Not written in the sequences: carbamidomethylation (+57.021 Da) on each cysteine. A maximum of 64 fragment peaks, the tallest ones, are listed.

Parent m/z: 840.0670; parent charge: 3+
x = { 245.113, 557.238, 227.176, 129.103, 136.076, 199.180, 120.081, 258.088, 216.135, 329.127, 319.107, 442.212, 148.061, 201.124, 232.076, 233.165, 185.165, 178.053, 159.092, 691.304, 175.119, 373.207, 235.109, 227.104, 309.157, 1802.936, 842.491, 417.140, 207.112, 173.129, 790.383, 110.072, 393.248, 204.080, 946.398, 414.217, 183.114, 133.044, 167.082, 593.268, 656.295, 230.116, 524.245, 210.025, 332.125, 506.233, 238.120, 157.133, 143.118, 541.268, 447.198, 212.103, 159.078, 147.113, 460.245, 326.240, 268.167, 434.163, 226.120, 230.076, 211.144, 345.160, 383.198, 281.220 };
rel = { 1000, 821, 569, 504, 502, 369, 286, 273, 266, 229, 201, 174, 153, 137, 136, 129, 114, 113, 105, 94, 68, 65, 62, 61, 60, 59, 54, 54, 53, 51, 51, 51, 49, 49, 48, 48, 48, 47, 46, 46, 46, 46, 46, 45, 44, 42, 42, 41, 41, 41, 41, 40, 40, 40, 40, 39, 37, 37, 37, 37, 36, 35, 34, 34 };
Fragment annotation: 148.061 [y1 +E], 245.113 [y2 +P], 373.207 [y3 +K], 460.245 [y4 +S], 691.304 [y6 +CA], 790.383 [y7 +V], 557.238 [y9(2+) +CY], 227.176 [b2 +LL], 326.240 [b3 +V], 227.104 [y2-H2O], 199.180 [a2], 159.078 [internal AS], 204.080 [internal CA-CO], 212.103 [internal PN], 216.135 [internal SK], 232.076 [internal CA], 258.088 [internal PC], 309.157 [internal PPN], 319.107 [internal CAS], 329.127 [internal PCA], 345.160 [internal CAL], 442.212 [internal PCAL], 447.198 [internal CASK], 524.245 [internal PPNTN], 133.044 [Imm-C(cam)], 136.076 [Imm-Y]
Likeliest peptide: LLVPCALDPPNTNCYVCASKPE
Confidence: 0.80

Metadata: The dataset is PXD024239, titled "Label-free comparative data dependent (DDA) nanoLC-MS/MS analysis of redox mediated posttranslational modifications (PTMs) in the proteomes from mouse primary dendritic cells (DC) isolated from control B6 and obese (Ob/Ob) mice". Taxon: Mus musculus. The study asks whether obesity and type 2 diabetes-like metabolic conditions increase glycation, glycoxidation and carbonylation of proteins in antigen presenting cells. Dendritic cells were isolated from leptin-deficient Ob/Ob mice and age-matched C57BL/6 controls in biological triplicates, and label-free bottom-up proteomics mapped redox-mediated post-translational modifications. Protease for the digest: trypsin. Data acquired on Q Exactive HF.